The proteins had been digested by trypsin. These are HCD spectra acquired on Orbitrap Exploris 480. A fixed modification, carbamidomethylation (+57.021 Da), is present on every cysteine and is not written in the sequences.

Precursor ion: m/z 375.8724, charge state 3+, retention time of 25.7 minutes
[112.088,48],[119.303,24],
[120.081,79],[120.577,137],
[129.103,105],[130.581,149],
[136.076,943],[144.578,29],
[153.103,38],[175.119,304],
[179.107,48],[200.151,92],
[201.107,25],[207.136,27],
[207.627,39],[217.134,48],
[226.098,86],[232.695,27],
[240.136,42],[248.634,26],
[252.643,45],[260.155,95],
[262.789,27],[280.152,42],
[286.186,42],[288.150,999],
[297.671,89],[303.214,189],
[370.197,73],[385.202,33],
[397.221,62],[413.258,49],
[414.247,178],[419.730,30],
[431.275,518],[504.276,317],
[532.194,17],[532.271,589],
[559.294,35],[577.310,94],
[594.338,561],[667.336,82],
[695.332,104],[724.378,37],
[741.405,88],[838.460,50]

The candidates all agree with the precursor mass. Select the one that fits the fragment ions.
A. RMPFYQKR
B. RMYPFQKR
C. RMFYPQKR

Option A: RMPFYQKR. The counts of b and y ions that match are 13 for A, 8 for B and 8 for C.

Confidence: very strong
Explained peaks:
112.088,immonium R-NH3
120.081,immonium F
136.076,immonium Y
144.578,b2++
175.119,y1
207.627,y3-NH3++
260.155,a2
286.186,y2-NH3
288.150,b2
297.671,y4++
303.214,y2
370.197,precursor-NH3+++
385.202,b3
414.247,y3-NH3
419.730,y6++
431.275,y3
504.276,a4
532.271,b4
577.310,y4-NH3
594.338,y4
667.336,a5
695.332,b5
724.378,y5-NH3
741.405,y5
838.460,y6